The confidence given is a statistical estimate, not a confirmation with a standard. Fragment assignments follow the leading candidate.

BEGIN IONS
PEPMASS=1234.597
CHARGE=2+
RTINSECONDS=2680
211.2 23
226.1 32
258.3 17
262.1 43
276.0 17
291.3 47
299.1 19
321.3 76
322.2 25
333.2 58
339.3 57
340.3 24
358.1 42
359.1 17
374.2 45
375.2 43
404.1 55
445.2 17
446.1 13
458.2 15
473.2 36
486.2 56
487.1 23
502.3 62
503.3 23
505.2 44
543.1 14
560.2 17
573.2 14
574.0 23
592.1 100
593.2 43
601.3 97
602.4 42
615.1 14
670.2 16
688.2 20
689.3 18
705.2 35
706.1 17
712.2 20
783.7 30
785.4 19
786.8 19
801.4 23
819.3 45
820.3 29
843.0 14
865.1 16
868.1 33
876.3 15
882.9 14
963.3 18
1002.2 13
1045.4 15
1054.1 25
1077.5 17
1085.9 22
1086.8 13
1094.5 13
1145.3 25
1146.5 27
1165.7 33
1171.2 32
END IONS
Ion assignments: b_2 (226.1), y_2 (262.1), b_3-H2O (321.3), y_3 (333.2), b_3 (339.3), y_4 (404.1), b_4 (502.3), b_4 iso1 (503.3), y_5 (505.2), a_5 (573.2), y_6 (592.1), y_6 iso1 (593.2), b_5 (601.3), b_5 iso1 (602.4), b_6-H2O (670.2), b_6 (688.2), y_7 (705.2), y_7 iso1 (706.1), b_7-H2O (801.4), b_7 (819.3), b_7 iso1 (820.3), y_8 (868.1), b_8 (876.3), b_9 (963.3), b_10-NH3 (1077.5), b_10 (1094.5), y_11 (1145.3), b_11 (1165.7)
Peptide: KPIYVSMGSMAASGGYYISTAADK, 0.99
Mods: none | Formula: C109H170N26O35S2 | Theoretical neutral mass: 2467.1763 Da | Intensity explained: 56% | Bond coverage: 18 of 23 | Organism: Bacillus subtilis | Measured neutral mass: 2467.179 Da

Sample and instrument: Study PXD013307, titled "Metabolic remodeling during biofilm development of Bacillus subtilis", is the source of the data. Material from Bacillus subtilis subsp. subtilis NCIB 3610 = ATCC 6051 = DSM 10 was analysed. Recorded for this sample: strain: NCIB 3610; material: pellicle biofilm cells; time: 28 h. Proteolytic enzyme: trypsin. For these spectra the fragmentation method was HCD. Expect fragment mass errors of up to 0.5 m/z.